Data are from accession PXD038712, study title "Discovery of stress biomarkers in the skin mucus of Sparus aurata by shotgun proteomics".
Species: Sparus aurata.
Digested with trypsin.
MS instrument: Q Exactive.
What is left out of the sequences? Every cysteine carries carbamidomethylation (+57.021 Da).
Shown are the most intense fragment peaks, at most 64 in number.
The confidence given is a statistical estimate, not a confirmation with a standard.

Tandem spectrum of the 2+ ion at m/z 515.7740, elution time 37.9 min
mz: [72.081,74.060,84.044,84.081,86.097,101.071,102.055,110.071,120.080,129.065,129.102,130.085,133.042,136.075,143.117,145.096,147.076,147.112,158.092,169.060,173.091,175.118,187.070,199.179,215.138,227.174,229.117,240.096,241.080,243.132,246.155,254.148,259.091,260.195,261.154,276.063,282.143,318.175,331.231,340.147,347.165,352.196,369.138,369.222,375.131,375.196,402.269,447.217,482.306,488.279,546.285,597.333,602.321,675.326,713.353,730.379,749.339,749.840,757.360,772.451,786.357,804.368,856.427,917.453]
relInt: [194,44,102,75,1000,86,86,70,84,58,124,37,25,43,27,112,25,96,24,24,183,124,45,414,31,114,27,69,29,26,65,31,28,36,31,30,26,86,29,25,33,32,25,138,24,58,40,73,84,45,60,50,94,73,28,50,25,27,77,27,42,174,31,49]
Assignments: 147.112: y1 +K; 261.154: y2 +N; 318.175: y3 +G; 447.217: y4 +E; 546.285: y5 +V; 675.326: y6 +E; 804.368: y7 +E; 917.453: y8 +L; 227.174: b2 +LL; 129.102: y1-H2O; 130.085: y1-NH3; 786.357: y7-H2O; 199.179: a2; 169.060: internal EG-H2O; 187.070: internal EG; 215.138: internal LE-CO; 229.117: internal EV; 241.080: internal EE-H2O; 243.132: internal LE; 259.091: internal EE; 72.081: imm V; 84.044: imm E-H2O; 84.081: imm K-NH3; 86.097: imm L/I; 102.055: imm E
First choice: LLEEVEGNK (near certain)
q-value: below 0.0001
From protein: Plectin b (LOC115567390, A0A671WSJ2)
Position in protein: 1308-1316
Protein's organism: Sparus aurata
Observed mass: 1029.533 Da
Order taken from the database: none